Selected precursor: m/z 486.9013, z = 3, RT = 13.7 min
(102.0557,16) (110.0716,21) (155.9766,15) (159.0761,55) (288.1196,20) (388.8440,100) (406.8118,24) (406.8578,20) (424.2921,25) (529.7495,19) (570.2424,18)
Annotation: 529.7495 (y10^2), 159.0761 (b2), 288.1196 (b3), 102.0557 (imm. E), 110.0716 (imm. H)
Candidate: TGEITGEVHM[Oxidation]PSGK, 60%
Observed mass: 1457.682 Da

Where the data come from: Organism(s): Xenopus laevis. Digestion was done with trypsin. The experiment used Q Exactive Plus as its mass spectrometer.